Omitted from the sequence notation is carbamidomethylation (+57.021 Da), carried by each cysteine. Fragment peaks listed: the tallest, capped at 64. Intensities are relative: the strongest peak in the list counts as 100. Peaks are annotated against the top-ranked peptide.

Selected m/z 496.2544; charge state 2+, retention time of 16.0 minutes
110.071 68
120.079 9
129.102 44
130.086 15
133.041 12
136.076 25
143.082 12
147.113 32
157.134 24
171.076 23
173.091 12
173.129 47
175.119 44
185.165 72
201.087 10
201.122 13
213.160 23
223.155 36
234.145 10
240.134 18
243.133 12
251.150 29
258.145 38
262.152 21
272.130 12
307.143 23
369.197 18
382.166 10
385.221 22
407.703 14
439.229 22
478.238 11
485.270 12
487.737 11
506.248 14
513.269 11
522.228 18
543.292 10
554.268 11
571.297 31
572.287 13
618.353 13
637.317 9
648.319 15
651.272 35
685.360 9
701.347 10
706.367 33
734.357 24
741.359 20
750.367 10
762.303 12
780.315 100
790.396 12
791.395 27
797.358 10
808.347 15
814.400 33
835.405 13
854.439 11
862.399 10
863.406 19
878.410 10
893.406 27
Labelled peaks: 110.071 = H immonium, 129.102 = y1-H2O, 130.086 = y1-NH3, 133.041 = C(cam) immonium, 136.076 = Y immonium, 147.113 = y1, 223.155 = a2, 251.150 = b2, 307.143 = y2, 487.737 = p-NH3++, 554.268 = b5-H2O, 572.287 = b5, 685.360 = b6, 741.359 = y6, 854.439 = y7
Shortlist:
1. HLGYTLCK, probability 0.98
Modifications: only the fixed ones | Molecular formula: C44H70N12O12S | Theoretical neutral mass: 990.4957 Da | Precursor mass error: -1.5 ppm | Intensity explained: 26% | Bonds covered: 5 of 7 | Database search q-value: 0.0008 | Source protein: E3 ubiquitin-protein ligase HUWE1 (HUWE1, A0AAA9SGA6) | Neutral mass: 990.494 Da | Residues the ladder does not order: G3-T5

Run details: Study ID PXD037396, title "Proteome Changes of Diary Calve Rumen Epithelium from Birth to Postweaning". The sample originates from Bos taurus. Experimental condition: strain: Holstein; material: rumen epithelium. For digestion, trypsin was used. Fragment spectra were generated by HCD and measured on Q Exactive HF.